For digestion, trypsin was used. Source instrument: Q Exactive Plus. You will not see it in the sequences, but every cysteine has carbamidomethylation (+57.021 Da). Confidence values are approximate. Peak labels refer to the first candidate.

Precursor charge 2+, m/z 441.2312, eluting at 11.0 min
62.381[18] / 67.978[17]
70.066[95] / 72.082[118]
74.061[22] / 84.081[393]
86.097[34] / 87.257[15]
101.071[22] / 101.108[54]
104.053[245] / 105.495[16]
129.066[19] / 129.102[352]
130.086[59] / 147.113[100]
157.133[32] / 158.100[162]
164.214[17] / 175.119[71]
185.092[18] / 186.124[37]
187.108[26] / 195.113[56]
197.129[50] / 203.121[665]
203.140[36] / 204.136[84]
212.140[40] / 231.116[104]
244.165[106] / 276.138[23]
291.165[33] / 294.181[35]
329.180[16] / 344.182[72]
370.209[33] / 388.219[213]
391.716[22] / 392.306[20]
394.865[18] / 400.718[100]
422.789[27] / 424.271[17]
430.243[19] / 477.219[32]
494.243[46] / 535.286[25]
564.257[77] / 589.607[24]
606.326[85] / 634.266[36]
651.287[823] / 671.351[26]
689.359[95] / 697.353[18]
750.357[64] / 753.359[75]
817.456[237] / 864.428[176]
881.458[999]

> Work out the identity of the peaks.
y1 +K (147.113), y2 +G (204.136), y3 +S (291.165), y4 +P (388.219), y5 +F (535.286), y6 +A (606.326), y7 +M(ox) (753.359), b2 +KM(ox) (276.138), b4 +AF (494.243), y1-H2O (129.102), y1-NH3 (130.086), y2-H2O (186.124), y2-NH3 (187.108), y4-H2O (370.209), y7-CH4SO (689.359), b2-CH4SO (212.140), b4-CH4SO (430.243), b4-NH3 (477.219), b7-CH4SO (671.351), a1 (101.108), p (881.458), imm P (70.066), imm K-NH3 (84.081), imm M (104.053)

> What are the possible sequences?
KM(ox)AFPSGK
ID confidence: 0.99
Other candidates: none close

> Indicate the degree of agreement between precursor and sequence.
theoretical_mz=441.2311; error=+0.2 ppm.

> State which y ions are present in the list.
y1, y2, y3, y4, y5, y6 and y7.